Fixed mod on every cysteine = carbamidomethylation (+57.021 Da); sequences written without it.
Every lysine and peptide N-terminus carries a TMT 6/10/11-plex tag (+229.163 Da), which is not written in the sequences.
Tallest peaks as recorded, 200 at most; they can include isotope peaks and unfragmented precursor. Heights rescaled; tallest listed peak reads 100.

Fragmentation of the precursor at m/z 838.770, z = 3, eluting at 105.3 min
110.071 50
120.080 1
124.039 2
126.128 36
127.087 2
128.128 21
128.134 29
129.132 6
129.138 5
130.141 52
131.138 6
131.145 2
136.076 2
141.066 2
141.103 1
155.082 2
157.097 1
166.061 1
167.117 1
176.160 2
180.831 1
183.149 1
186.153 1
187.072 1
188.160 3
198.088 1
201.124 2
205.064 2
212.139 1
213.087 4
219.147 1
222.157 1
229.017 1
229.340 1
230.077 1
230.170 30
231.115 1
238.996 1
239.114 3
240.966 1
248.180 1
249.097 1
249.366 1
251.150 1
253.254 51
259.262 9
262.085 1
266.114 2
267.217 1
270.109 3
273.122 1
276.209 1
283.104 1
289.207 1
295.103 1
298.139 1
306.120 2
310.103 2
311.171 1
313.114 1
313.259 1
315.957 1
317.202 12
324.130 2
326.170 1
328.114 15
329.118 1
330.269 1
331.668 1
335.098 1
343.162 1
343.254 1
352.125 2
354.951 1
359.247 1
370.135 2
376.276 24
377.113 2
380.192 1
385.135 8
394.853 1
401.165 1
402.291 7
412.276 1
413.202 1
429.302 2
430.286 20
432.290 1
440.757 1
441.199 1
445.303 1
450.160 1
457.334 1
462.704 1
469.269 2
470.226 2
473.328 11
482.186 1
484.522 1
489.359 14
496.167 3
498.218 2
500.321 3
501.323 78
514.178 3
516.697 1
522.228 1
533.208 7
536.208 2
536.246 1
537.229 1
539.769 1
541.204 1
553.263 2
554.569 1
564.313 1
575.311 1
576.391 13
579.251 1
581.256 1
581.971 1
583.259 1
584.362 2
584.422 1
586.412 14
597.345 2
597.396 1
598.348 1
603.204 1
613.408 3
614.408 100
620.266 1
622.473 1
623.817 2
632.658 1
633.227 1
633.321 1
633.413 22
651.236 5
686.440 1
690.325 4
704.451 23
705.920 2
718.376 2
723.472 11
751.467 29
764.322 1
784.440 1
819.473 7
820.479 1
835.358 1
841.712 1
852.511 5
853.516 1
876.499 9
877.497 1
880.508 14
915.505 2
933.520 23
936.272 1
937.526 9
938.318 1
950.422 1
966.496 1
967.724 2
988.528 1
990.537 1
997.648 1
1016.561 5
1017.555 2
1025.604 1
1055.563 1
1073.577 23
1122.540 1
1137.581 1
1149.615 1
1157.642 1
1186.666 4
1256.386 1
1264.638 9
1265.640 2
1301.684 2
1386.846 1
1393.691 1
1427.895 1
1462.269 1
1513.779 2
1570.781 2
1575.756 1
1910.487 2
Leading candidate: SIAIHEGPDDLGM(+15.99)GGDAGSLK
Certainty: confident, 99%
Elemental formula: C101[13C]8H178N26[15N]2O37S; Calculated monoisotopic mass: 2513.2837 Da; Matched intensity: 79%; Bond coverage: 18 of 20; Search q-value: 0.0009; Order taken from the database: P8-D9, G12-M13
Annotation: y1+ (376.28); y2+ (489.36); y3+ (576.39); y4+ (633.41); y5+ (704.45); y6+ (819.47); y7+ (876.50); y8+ (933.52); y10+ (1137.58); b1+ (317.20); b2+ (430.29); b3+ (501.32); b4+ (614.41); b5+ (751.47); b6+ (880.51); b6++ (440.76); b7+ (937.53); b7++ (469.27); b9+ (1149.62); b9++ (575.31); b10+ (1264.64); y1-NH3+ (359.25); y5-H2O+ (686.44); y8-H2O+ (915.51); y9-CH4SO+ (1016.56); y10-CH4SO+ (1073.58); y11-CH4SO+ (1186.67); y12-CH4SO+ (1301.68); y14-CH4SO+ (1513.78); y15-CH4SO+ (1570.78); b2-H2O+ (412.28); b10-H2O++ (623.82); a1+ (289.21); a2+ (402.29); a3+ (473.33); a4+ (586.41); a5+ (723.47); a6+ (852.51); int(GP-CO) (127.09); int(GP) (155.08); int(EG) (187.07); int(SL) (201.12); int(GM(+15.99)) (205.06); int(PD) (213.09); int(GGD) (230.08); int(IH) (251.15); int(GM(+15.99)G) (262.09); int(GPD) (270.11); int(HEG-H2O) (306.12); int(HEG) (324.13); int(PDD) (328.11); int(M(+15.99)GGD) (377.11); int(IHE) (380.19); int(GPDD) (385.14); int(DDLG) (401.17); int(PDDL) (441.20); int(PDDLG) (498.22); Imm-H (110.07); cleaved tag (230.17); reporter ion (126.13); reporter ion (128.13); reporter ion (128.13); reporter ion (129.13); reporter ion (129.14); reporter ion (130.14); reporter ion (131.14); reporter ion (131.15); int(PDD) 13C (329.12); y6+ 13C (820.48); a6+ 13C (853.52); y7+ 13C (877.50); b10+ 13C (1265.64)

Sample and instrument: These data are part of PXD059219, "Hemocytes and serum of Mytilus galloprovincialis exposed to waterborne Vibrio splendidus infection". Source organism: Mytilus galloprovincialis. The sample: run type: fraction series; material: hemocytes; tmt mix: 5 control and 5 Vibrio splendidus infected pools; fraction: high pH fraction 4. Peptides were produced with trypsin as the protease. MS/MS acquired on LTQ Orbitrap Elite.